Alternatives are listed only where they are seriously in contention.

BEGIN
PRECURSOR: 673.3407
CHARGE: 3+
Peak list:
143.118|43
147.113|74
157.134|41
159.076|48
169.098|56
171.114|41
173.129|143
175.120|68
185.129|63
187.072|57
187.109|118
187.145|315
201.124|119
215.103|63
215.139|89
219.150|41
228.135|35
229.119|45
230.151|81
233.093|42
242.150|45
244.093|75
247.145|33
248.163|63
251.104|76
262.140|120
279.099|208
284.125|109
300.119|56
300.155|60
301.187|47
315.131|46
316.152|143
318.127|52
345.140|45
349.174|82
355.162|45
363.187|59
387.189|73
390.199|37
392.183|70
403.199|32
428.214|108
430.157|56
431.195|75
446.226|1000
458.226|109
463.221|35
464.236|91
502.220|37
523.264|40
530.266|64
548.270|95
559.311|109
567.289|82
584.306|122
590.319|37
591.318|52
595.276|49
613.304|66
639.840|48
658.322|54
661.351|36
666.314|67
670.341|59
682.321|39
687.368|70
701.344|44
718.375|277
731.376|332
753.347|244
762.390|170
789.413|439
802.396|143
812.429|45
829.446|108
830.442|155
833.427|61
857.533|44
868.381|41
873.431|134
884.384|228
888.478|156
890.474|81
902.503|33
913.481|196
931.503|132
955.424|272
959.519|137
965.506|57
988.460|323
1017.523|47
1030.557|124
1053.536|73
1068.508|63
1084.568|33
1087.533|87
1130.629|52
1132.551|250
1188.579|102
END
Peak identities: y1 +K at 147.113, y2 +D at 262.140, y3 +S at 349.174, y4 +P at 446.226, y5 +I at 559.311, y6 +Q at 687.368, y7 +D at 802.396, y8 +A at 873.431, y9 +D at 988.460, y10 +V at 1087.533, y11 +T at 1188.579, b2 +TK at 230.151, b3 +A at 301.187, b6 +PAD at 584.306, b7 +F at 731.376, b8 +V at 830.442, b10 +TV at 1030.557, y4-H2O at 428.214, y4-NH3^2 at 215.103, y6-NH3 at 670.341, b8-H2O at 812.429, b9-H2O at 913.481, internal PAD at 284.125, internal PSD at 300.119, internal ADQ at 315.131, internal TVD at 316.152, internal APAD at 355.162, internal TVDA at 387.189, internal DADQ at 430.157, internal PADF at 431.195, internal DFVT at 463.221, internal PADFV at 530.266
Putative peptide: TKAPADFVTVDADQIPSDK
Reliability: firm
Next best: nothing close
Modifications: none | Chemical formula: C88H140N22O32 | Theoretical neutral mass: 2017.0004 Da | Backbone bonds with an ion: 15 of 18 | Protein: Phosphoglycerate kinase (pgk, A0ABY3ZB14) | Species: Streptomyces rimosus | Neutral mass: 2017.000 Da | Stretches of unproven order: T1-K2, P4-D6

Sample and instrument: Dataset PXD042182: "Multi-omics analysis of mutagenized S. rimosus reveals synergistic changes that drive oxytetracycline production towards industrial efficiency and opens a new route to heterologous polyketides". This one is from Streptomyces rimosus subsp. rimosus. Digestion enzyme: trypsin. The instrument in this experiment was Q Exactive HF. Where isotope peaks gave a fragment's charge, it was converted to its singly charged m/z.